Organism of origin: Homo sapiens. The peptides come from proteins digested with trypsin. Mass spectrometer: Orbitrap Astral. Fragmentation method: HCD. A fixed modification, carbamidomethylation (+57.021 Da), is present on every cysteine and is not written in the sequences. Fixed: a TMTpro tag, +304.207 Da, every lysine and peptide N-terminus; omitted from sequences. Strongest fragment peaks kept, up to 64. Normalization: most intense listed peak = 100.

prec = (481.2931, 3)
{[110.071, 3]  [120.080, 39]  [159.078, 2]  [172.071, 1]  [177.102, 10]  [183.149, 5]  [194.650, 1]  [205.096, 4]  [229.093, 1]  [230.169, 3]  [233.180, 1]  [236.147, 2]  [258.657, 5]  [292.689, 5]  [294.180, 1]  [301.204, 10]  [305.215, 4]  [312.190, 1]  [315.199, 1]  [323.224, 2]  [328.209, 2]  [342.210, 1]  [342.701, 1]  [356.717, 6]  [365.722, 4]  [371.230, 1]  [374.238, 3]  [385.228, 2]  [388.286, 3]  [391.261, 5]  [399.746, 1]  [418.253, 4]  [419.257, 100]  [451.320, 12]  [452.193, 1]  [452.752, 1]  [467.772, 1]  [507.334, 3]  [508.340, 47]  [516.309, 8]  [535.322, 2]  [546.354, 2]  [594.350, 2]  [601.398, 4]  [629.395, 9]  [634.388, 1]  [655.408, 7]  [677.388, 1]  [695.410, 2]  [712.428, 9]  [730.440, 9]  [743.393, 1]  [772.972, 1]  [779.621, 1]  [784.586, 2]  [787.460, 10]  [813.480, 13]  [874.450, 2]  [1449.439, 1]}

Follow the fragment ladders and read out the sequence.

The precursor at m/z 481.2931, charge 3+, has a neutral mass of 1440.857 Da.

In the y series, reading runs from the C-terminus and begins at water plus a proton (19.018):
y1 451.320: +432.302 = K(+304.21)
y2 508.340: +57.020 = G
y3 655.408: +147.068 = F
y4 712.428: +57.020 = G
y5 813.480: +101.052 = T
The whole peptide (MH+) lies 628.38 above the last y ion, matching an unread stretch

Series: b; read from: N-terminus; start: a proton (1.007):
b1 419.257: +418.250 = N with the terminal +304.21
b2 516.309: +97.052 = P
b3 629.395: +113.086 = L/I
b4 730.440: +101.045 = T
b5 787.460: +57.020 = G
Gap from the last b ion to MH+ - H2O: 636.39 = an unread stretch

Record: peptide NPITGFGK, matched; mass 1440.859 Da, calculated. The steps do not tell L from I, so the letters chosen there are not shown by the ladders.

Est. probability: 99%
Peak identities: 419.257 is b1, 508.340 is y2, 120.080 is imm(F), 813.480 is y5, 451.320 is y1, 177.102 is internal-GF-CO, 787.460 is b5, 629.395 is b3, 712.428 is y4, 730.440 is b4, 516.309 is b2, 655.408 is y3, 356.717 is y4^2, 391.261 is a1, 601.398 is a3, 305.215 is whole tag, 205.096 is internal-GF, 328.209 is y3^2, 159.078 is internal-TG, 695.410 is y4-NH3, 312.190 is internal-PIT, 294.180 is internal-PIT-H2O